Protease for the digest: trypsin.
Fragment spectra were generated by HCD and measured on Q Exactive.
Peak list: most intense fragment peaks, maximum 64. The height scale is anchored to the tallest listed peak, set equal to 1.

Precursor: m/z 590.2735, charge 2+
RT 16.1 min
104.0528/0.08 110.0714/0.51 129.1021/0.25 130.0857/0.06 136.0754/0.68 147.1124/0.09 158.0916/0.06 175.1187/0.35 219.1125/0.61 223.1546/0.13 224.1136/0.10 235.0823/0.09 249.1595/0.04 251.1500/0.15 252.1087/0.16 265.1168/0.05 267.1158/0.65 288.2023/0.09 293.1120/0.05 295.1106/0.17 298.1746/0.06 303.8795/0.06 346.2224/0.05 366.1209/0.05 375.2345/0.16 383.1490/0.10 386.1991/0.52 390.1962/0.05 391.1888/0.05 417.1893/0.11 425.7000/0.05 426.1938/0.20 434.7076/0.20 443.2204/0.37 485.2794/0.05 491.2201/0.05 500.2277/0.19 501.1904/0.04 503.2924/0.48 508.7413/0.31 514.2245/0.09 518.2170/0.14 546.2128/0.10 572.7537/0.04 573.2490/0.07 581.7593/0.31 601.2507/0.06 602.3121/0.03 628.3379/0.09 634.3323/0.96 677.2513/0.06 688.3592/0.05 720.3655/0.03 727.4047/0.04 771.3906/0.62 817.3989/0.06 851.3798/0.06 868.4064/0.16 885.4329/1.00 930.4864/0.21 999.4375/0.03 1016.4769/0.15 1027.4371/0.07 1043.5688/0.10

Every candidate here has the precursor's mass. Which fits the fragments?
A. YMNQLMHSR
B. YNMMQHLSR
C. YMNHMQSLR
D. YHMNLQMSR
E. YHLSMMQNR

YMNHMQSLR, labeled C. b and y ions with a match: 8 for A, 6 for B, 14 for C, 5 for D and 3 for E.

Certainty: 0.99
Annotation: y1+ +R (175.1187) | y2+ +L (288.2023) | y3+ +S (375.2345) | y4+ +Q (503.2924) | y5+ +M (634.3323) | y6+ +H (771.3906) | y6++ (386.1991) | y7+ +N (885.4329) | y7++ (443.2204) | y8+ +M (1016.4769) | y8++ (508.7413) | b2+ +YM (295.1106) | b4+ +NH (546.2128) | b5+ +M (677.2513) | y1-NH3+ (158.0916) | y4-H2O+ (485.2794) | y7-NH3+ (868.4064) | y7-NH3++ (434.7076) | y8-NH3++ (500.2277) | a2+ (267.1158) | a4+ (518.2170) | prec-NH3++ (581.7593) | internal NH-CO (224.1136) | internal NH (252.1087) | internal MNH (383.1490) | imm M (104.0528) | imm H (110.0714) | imm Y (136.0754)